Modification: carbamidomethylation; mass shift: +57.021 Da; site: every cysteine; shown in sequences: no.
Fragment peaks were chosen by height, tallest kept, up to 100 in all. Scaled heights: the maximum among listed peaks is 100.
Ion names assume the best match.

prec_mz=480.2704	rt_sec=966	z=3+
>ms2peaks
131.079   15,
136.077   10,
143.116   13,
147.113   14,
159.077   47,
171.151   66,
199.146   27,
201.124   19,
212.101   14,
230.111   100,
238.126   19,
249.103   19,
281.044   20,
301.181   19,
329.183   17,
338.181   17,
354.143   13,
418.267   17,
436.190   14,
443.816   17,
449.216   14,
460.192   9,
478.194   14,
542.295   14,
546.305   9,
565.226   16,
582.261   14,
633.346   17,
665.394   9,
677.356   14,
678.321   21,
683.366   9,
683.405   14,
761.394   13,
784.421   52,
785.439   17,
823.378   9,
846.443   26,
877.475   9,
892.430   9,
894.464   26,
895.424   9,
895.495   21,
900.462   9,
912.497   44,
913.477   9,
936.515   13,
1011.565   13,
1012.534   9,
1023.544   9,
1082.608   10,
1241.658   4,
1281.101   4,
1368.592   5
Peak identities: y1 +K at 147.113 | y4 +SIA at 418.267 | y7 +TQH at 784.421 | y8 +Q at 912.497 | y9 +V at 1011.565 | y10 +A at 1082.608 | b2 +VV at 199.146 | y2-NH3 at 201.124 | y8-H2O at 894.464 | a2 at 171.151 | internal-VQT at 329.183 | internal-HSI at 338.181
Call: VVSAAVQTQHSIAK
How sure: 99%
Formula: C62H107N19O20
Theoretical neutral mass: 1437.7940 Da
Matched intensity: 33%
Bonds covered: 7 of 13
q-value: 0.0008
Source protein: RAB3 GTPase activating non-catalytic protein subunit 2 (RAB3GAP2, G1SZA3)
Protein positions: 1256-1269
Taxon: Oryctolagus cuniculus
Measured neutral mass: 1437.789 Da
Order taken from the database: S3-A4, T8-H10, S11-A13

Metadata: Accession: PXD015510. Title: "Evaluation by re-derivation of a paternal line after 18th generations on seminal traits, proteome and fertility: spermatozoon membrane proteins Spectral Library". Organism of origin: Oryctolagus cuniculus cuniculus. Pooled sperm membrane protein extracts resolved by 1D SDS-PAGE, 5 gel slices in-gel trypsin digested; nanoLC C18 30-min gradient on TripleTOF 5600, data-dependent acquisition for SWATH spectral library. The peptides result from digestion with trypsin. Note that the instrument was TripleTOF 5600.